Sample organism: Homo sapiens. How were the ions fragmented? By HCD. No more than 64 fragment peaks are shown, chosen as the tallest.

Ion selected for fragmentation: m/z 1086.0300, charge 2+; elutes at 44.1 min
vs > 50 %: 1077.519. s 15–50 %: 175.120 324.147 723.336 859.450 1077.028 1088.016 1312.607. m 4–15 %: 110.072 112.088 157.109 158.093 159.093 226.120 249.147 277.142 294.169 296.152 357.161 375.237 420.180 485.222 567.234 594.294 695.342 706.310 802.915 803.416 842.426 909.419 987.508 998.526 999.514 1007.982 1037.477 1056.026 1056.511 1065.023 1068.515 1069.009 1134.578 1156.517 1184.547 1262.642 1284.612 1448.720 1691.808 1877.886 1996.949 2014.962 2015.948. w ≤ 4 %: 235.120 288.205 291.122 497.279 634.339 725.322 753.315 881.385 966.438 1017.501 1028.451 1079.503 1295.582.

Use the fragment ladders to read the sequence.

Precursor m/z = 1086.0300, charge = 2+, neutral mass = 2170.045 Da.

The y series goes from the C-terminus, and its starting value is water plus a proton (19.018):
y1 175.120: +156.102 = R
y2 288.205: +113.085 = L/I
y3 375.237: +87.032 = S
y5 634.339: +259.102 = tentatively C(+57.02) + V, or M + Q, order unknown
y7 859.450: +225.111 = tentatively P + Q, order unknown
y8 987.508: +128.058 = Q
y9 1134.578: +147.070 = F
y? 1262.642: +128.064 = tentatively Q, or A + G, order unknown
y? 1448.720: +186.078 = W
y? 1691.808: +243.088 = tentatively D + Q, or E + N, or G + W, order unknown
y? 1877.886: +186.078 = W
y? 2014.962: +137.076 = H
Whole peptide (MH+) minus the last y ion: 156.09 = R

For the b series, read from the N-terminus and start from a proton (1.007):
b2 294.169: +293.162 = tentatively H + R, order unknown
b4 594.294: +300.125 = tentatively H + Y, or N + W, order unknown
b5 723.336: +129.042 = E
b6 909.419: +186.083 = W
b7 966.438: +57.019 = G
b8 1037.477: +71.039 = A
b9 1184.547: +147.070 = F
b10 1312.607: +128.060 = Q
b? 1996.949: +684.342 = a gap that this step does not resolve
Last b ion to whole peptide (MH+, less water): 156.09 = R

From b 594.294, y 1691.808 and the neutral mass: 114.04 = N

Partial sequence: RHWNEWGAFQ[gap 225.111][gap 259.102]SLR. I and L are not distinguished.

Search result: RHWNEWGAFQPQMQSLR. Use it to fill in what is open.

- PQ: calculated 225.111, observed 225.111
- MQ: calculated 259.099, observed 259.102
Peptide mass: 2170.028 Da (calculated).

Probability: 0.99
Explained peaks:
| m/z | ion |
|---|---|
| 110.072 | imm(H) |
| 112.088 | imm(R-NH3) |
| 157.109 | y1-H2O |
| 158.093 | y1-NH3 |
| 159.093 | imm(W) |
| 175.120 | y1 |
| 226.120 | int(QP) |
| 277.142 | b2-NH3 |
| 288.205 | y2 |
| 294.169 | b2 |
| 296.152 | int(HW-CO) |
| 324.147 | int(HW) |
| 357.161 | int(PQM) |
| 375.237 | y3 |
| 485.222 | int(QPQM) |
| 567.234 | int(HWNE) |
| 594.294 | b4 |
| 634.339 | y5 |
| 695.342 | a5 |
| 706.310 | b5-NH3 |
| 723.336 | b5 |
| 842.426 | y7-NH3 |
| 859.450 | y7 |
| 909.419 | b6 |
| 966.438 | b7 |
| 987.508 | y8 |
| 1007.982 | y16^2+ |
| 1037.477 | b8 |
| 1077.028 | precursor-H2O^2+ |
| 1077.519 | precursor-NH3^2+ |
| 1134.578 | y9 |
| 1184.547 | b9 |
| 1262.642 | y11 |
| 1284.612 | a10 |
| 1295.582 | b10-NH3 |
| 1312.607 | b10 |
| 1448.720 | y12 |
| 1691.808 | y14 |
| 1877.886 | y15 |
| 1996.949 | b16 |
| 2014.962 | y16 |